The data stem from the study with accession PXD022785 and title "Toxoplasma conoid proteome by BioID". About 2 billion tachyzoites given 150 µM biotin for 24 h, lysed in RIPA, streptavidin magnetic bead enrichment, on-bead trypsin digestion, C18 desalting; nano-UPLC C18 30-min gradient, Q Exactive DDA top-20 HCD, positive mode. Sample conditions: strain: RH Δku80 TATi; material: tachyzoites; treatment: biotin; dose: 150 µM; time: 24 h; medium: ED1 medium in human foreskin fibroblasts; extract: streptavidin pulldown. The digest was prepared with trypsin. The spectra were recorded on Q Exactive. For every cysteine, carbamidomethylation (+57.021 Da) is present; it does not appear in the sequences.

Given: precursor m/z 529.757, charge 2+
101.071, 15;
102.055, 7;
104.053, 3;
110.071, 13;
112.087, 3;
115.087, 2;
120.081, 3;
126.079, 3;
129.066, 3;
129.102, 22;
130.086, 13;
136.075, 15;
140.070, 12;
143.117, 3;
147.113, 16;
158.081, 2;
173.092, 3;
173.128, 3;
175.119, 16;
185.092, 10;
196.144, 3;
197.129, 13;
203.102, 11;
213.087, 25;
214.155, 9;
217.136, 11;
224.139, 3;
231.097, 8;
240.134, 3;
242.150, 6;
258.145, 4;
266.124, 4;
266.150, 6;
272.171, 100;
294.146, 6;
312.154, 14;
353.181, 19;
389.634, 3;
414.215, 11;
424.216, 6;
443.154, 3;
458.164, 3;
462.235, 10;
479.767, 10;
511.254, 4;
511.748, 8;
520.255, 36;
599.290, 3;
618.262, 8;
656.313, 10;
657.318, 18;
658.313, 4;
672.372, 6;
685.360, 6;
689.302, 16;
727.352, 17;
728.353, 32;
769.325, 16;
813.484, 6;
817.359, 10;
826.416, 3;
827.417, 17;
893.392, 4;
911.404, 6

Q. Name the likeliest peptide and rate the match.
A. QLQAACDPR
Probability: 99%
Alternative assignments: n/a

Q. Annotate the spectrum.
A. 101.071 a1; 112.087 immonium R-NH3; 175.119 y1; 214.155 a2; 224.139 b2-H2O; 242.150 b2; 272.171 y2; 353.181 b3-NH3; 424.216 b4-NH3; 618.262 y5; 689.302 y6; 769.325 b7-H2O; 817.359 y7

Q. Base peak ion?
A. The peak at m/z 272.171 belongs to y2, i.e. the last 2 residues (PR), charge 1+.

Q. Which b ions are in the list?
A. b2.

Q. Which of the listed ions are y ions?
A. y1, y2, y5, y6 and y7.